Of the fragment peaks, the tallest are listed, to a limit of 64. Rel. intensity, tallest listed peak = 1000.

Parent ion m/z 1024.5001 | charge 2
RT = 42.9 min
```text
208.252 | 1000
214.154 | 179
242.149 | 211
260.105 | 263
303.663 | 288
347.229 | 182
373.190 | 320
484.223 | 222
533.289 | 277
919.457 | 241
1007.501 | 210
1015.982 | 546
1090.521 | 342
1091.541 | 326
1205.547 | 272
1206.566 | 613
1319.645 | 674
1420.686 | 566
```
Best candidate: QLMQQTLDGNGSELADSLK, probability 0.90
Elemental formula: C84H142N24O33S
Calculated monoisotopic mass: 2046.9892 Da
Peak identities:
a2: 214.154
b2: 242.149
int(MQ): 260.105
y3: 347.229
b3: 373.190
b4-NH3: 484.223
y5: 533.289
y9: 919.457
prec-NH3++: 1015.982
y11: 1090.521
y12: 1205.547

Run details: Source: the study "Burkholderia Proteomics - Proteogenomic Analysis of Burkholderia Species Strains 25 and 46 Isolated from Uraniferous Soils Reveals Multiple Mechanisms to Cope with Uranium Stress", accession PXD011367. In terms of species, the sample is from Burkholderia sp. H5.7(2011). Peptides were generated by digestion with trypsin. Run on Q Exactive.